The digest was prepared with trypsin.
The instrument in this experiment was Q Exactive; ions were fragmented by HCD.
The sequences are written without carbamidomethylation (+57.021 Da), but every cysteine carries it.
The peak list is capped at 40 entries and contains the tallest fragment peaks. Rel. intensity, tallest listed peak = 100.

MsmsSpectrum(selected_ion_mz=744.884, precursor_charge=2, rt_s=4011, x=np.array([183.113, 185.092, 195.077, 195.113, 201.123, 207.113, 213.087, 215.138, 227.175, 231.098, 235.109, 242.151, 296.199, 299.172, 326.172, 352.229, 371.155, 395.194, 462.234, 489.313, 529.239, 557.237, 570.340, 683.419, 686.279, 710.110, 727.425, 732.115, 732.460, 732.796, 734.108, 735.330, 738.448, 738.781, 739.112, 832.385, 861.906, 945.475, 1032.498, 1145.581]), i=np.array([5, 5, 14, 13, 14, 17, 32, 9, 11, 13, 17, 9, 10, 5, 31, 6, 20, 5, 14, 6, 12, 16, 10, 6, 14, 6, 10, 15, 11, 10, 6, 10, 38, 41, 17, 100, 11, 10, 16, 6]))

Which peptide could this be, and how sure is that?
ETILSLPGSEWEK - firm

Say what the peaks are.
- y7, 832.39
- b2-18, 213.09
- b3-18, 326.17
- internal PGSE, 371.16
- internal PGSEW, 557.24
- y9, 1032.50
- internal PGSEWE, 686.28
- y3, 462.23
- b2, 231.10
- y8, 945.48
- y6, 735.33
- y10, 1145.58

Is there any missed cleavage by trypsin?
None were missed.

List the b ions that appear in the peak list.
b2.

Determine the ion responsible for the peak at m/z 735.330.
The ion y6 accounts for m/z 735.330: the last 6 residues (GSEWEK), charge 1+.

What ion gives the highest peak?
For m/z 832.385, the assignment is y7: the last 7 residues (PGSEWEK), charge 1+.